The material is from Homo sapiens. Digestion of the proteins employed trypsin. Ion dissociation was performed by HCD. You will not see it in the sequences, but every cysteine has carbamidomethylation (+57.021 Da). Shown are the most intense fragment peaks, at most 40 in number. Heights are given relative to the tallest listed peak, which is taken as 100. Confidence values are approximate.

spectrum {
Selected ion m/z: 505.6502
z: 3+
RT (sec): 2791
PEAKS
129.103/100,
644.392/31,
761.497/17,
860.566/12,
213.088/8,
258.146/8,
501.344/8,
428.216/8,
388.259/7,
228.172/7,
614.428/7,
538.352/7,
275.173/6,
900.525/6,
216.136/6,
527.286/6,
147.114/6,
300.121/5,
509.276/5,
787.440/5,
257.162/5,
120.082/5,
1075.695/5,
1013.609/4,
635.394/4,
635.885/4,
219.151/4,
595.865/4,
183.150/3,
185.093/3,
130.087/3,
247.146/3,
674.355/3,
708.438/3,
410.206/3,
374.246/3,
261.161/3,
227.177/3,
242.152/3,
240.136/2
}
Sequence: VKPDSKVFLLLQK
Probability correct: 99%
Other possibilities: -
Mods: none
Elemental formula: C72H123N17O18
Monoisotopic mass: 1513.9232 Da
Matched intensity: 90%
Bonds covered: 12 of 12
Protein match: Cyclin-dependent kinase 19 (CDK19, Q9BWU1)
Taxon: Homo sapiens
Order taken from the database: none
Fragment annotation:
- imm F, 120.082
- y(1)-H2O, 129.103
- y(1)-NH3, 130.087
- y(1), 147.114
- internal PD-CO, 185.093
- internal PD, 213.088
- internal SK, 216.136
- internal VF-CO, 219.151
- internal LL, 227.177
- b(2), 228.172
- internal LQ, 242.152
- internal VF, 247.146
- y(2)-H2O, 257.162
- y(2)-NH3, 258.146
- internal FL, 261.161
- y(2), 275.173
- internal PDS, 300.121
- internal FLL, 374.246
- y(3), 388.259
- internal KPDS, 428.216
- y(4), 501.344
- b(5)-H2O, 509.276
- b(5), 527.286
- y(9) 2+, 538.352
- y(10) 2+, 595.865
- y(5), 614.428
- y(11) 2+, 644.392
- internal PDSKVF, 674.355
- y(12) 2+, 708.438
- y(6), 761.497
- y(7), 860.566
- y(9), 1075.695